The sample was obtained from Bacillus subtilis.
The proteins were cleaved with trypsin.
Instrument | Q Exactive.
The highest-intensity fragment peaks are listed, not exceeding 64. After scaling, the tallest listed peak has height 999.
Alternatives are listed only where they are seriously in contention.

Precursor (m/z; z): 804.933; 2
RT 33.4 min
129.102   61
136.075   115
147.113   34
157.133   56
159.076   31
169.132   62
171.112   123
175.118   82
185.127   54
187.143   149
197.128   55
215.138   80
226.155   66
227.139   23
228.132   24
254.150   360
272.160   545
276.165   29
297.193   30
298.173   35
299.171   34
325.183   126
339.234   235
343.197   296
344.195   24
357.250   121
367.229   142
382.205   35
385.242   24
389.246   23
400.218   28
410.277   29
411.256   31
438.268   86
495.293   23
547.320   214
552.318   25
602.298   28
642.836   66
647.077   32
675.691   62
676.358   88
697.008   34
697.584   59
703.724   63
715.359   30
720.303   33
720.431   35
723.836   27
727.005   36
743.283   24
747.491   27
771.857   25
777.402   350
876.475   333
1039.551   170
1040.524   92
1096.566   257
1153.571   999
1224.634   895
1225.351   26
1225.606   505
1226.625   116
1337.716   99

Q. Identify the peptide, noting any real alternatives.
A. IGTIAGGYVTEGTITR
ID confidence: 99%
Alternatives: none

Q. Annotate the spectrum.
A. 136.075: imm. Y, 157.133: internal IA-CO, 159.076: internal GT, 171.112: b2, 175.118: y1, 185.127: internal IA, 187.143: internal TI-CO, 197.128: internal TI-H2O, 215.138: internal TI, 254.150: b3-H2O, 272.160: b3, 276.165: y2, 299.171: internal IAGG, 343.197: internal GTIA, 357.250: a4, 367.229: b4-H2O, 385.242: b4, 389.246: y3, 438.268: b5-H2O, 495.293: b6-H2O, 547.320: y5, 552.318: b7-H2O, 676.358: y6, 777.402: y7, 876.475: y8, 1039.551: y9, 1096.566: y10, 1153.571: y11, 1224.634: y12, 1337.716: y13